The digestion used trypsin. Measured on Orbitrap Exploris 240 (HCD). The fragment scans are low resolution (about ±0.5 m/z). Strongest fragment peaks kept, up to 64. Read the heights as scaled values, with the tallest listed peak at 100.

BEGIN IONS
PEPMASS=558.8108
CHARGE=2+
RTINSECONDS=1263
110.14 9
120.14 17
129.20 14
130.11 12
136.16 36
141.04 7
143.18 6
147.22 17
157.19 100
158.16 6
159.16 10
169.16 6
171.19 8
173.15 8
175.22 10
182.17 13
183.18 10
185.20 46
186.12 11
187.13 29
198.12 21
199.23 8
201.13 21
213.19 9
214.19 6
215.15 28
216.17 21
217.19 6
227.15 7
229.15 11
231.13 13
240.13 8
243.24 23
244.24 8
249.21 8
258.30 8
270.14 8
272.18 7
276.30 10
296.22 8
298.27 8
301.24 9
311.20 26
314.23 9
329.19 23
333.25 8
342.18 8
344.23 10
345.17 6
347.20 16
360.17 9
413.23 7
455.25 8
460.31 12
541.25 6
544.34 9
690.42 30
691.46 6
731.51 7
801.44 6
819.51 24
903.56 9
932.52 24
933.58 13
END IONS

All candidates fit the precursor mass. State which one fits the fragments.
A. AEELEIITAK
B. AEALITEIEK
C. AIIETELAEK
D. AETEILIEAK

Answer: C (AIIETELAEK).

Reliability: 99%
Explained peaks: 147.22 [y1] | 276.30 [y2] | 347.20 [y3] | 460.31 [y4] | 690.42 [y6] | 819.51 [y7] | 932.52 [y8] | 185.20 [b2] | 298.27 [b3] | 129.20 [y1-H2O] | 329.19 [y3-H2O] | 801.44 [y7-H2O] | 157.19 [a2] | 270.14 [a3] | 691.46 [y6+i] | 933.58 [y8+i]